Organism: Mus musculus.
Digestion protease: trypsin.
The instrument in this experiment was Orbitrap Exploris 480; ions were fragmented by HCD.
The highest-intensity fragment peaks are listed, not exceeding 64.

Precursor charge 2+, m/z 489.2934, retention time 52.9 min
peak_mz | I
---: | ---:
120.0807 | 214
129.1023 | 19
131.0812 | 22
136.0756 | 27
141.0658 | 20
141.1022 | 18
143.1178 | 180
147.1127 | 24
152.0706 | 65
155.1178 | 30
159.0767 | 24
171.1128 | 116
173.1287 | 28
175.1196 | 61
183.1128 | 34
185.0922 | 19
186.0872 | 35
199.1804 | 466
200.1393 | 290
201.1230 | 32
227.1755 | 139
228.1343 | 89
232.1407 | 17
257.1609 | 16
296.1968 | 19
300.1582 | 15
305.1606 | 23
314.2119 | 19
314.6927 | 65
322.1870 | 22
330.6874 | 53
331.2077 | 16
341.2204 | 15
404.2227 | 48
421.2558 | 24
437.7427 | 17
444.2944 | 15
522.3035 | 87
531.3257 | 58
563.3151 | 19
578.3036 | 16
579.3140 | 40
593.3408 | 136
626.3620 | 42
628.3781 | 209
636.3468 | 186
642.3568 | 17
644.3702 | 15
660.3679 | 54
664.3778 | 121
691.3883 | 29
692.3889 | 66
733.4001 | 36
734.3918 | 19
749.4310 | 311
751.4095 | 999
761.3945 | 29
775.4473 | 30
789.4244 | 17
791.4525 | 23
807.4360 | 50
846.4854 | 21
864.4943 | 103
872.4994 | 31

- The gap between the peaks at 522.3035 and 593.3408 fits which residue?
  The peaks are 71.0373 apart, matching alanine (A) with residue mass 71.0371.

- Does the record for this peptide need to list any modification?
  None to report.

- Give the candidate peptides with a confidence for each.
  LLSAATVFR, 99%

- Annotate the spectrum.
  175.1196: y1+
322.1870: y2+
421.2558: y3+
522.3035: y4+
593.3408: y5+
664.3778: y6+
751.4095: y7+
864.4943: y8+
227.1755: b2+
305.1606: y2-NH3+
733.4001: y7-H2O+
846.4854: y8-H2O+
296.1968: b3-H2O+
199.1804: a2+
131.0812: internal SA-CO
141.0658: internal SA-H2O
159.0767: internal SA
173.1287: internal LS-CO
183.1128: internal LS-H2O
201.1230: internal LS
120.0807: Imm-F

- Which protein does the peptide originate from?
  E3 ubiquitin-protein ligase RNF213 (Rnf213, E9Q555), residues 1935 to 1943.

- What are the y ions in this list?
  y1, y2, y3, y4, y5, y6, y7 and y8.

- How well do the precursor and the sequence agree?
  Compared with the calculated m/z (489.2926), the error amounts to +1.7 ppm.

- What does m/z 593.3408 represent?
  The peak at m/z 593.3408 is assigned to y5+, which represents the last 5 residues (ATVFR), charge 1+.